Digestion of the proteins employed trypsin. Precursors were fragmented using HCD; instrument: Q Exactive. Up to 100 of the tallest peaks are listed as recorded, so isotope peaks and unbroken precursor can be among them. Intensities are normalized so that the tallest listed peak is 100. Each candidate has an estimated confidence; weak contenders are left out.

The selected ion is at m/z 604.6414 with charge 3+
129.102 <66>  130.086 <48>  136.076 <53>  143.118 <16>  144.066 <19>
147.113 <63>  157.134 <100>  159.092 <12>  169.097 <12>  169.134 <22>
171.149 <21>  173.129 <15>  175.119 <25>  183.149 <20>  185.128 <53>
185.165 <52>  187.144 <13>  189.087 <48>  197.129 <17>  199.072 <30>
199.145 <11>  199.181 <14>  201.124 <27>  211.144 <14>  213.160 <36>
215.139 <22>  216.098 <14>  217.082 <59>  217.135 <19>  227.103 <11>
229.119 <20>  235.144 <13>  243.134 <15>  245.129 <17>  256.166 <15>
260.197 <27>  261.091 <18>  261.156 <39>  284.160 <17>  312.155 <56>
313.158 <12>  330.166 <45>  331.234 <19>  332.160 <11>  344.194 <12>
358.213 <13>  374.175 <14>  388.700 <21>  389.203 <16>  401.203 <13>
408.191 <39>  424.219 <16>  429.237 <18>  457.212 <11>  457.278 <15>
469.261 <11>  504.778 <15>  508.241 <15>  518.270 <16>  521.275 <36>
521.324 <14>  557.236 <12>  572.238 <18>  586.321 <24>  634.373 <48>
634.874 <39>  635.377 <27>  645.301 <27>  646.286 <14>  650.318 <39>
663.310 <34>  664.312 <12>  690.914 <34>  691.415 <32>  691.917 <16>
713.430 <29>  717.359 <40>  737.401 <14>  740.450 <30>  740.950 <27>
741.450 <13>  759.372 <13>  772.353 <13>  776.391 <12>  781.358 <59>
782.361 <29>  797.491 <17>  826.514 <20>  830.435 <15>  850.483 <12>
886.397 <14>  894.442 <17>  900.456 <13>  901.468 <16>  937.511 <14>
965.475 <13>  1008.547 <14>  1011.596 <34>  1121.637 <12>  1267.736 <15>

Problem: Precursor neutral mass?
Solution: First m/z − 1.00728, then × 3: 1810.902 Da.

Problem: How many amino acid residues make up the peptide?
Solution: Peptide length = 16 residues.

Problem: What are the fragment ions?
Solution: y1 +K 147.11, y2 +N 261.16, y3 +M[+15.9949] 408.19, y4 +L 521.28, y5 +E 650.32, y6 +M 781.36, y7 +I 894.44, y8 +A 965.48, b6 663.31, b7 +I 776.39, y1-H2O 129.10, y1-NH3 130.09, y3-CH4SO 344.19, y4-CH4SO 457.28, y5-CH4SO 586.32, y6-CH4SO 717.36, b6-H2O 645.30, b6-NH3 646.29, b7-NH3 759.37, b9-H2O 900.46, int. AIA 256.17, int. IME 374.18, b6 M+1 664.31, y6 M+1 782.36

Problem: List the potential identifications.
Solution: {"QTFNTAIAAIMELM[+15.9949]NK": "very strong, 99%"}
Another precursor seems to contribute: AITDIVALENSLDM[+15.9949]YK (3+), giving b2 185.13, b4 401.20, y3 457.21, y4 572.24, y6 772.35, y7 886.40